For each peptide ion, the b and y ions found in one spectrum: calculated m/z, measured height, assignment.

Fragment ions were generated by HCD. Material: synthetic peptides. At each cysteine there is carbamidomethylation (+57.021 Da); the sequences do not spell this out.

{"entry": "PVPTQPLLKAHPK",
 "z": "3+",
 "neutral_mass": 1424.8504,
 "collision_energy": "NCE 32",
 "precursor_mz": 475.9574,
 "mz_array": [903.577,615.372,244.166,197.128,452.292,580.357,693.441,566.846,381.224,806.525,1132.684,147.113,1031.636,516.322,523.287,664.906,294.181,403.766,347.224],
 "intensity_array": [100,90,55,43,17,15,15,13,10,7,7,6,6,4,4,3,2,1,1],
 "assignment": ["y8","y11++","y2","b2","y8++","y5","y6","y10++","y3","y7","y10","y1","y9","y9++","b5","y12++","b3","y7++","y6++"]}

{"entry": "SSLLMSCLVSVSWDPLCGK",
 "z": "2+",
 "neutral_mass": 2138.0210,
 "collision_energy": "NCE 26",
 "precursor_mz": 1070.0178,
 "mz_array": [962.440,1148.541,574.302,1061.508,1247.609,991.495,689.329,875.408,364.165,401.239,892.427,1607.756,288.155,204.134,1360.693,1078.527,619.312,532.280,779.343,1177.596,1738.796,147.113],
 "intensity_array": [100,81,63,54,32,24,23,21,16,15,13,12,11,10,6,6,5,5,5,4,4,2],
 "assignment": ["y8","y10","y5","y9","y11","b9","y6","y7","y3","b4","b8","y14","b3","y2","y12","b10","b6","b5","b7","b11","y15","y1"]}

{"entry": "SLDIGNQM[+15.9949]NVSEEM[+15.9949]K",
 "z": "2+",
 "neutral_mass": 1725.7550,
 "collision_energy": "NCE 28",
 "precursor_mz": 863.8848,
 "mz_array": [316.150,639.265,1298.535,201.123,999.412,706.313,852.377,294.148,552.233,423.191,1241.514,738.334,621.260,1127.471,649.771,429.234,147.113,1088.504,486.256,728.357,1526.646,564.239,763.827,1411.619,600.299,875.393,989.436,820.369,1175.536],
 "intensity_array": [100,65,45,38,20,19,19,18,15,13,10,10,10,9,7,6,6,6,6,5,5,4,4,3,3,2,2,1,1],
 "assignment": ["b3","y5","y11","b2","y8","y12++","y7","y2","y4","y3","y10","y6","y10++","y9","y11++","b4","y1","b10","b5","b7","y13","y9++","y13++","y12","b6","b8","b9","y14++","b11"]}

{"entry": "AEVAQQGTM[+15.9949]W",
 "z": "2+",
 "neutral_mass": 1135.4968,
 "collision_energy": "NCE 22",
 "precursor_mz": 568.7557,
 "mz_array": [205.097,638.260,300.155,932.414,201.087,510.202,371.193,627.310,352.133,499.251,837.356,766.319,936.424,785.379,684.331,453.180],
 "intensity_array": [100,62,59,57,53,41,38,38,35,32,31,30,19,15,9,7],
 "assignment": ["y1","y5","b3","b9","b2","y4","b4","b6","y2","b5","y7","y6","y8","b8","b7","y3"]}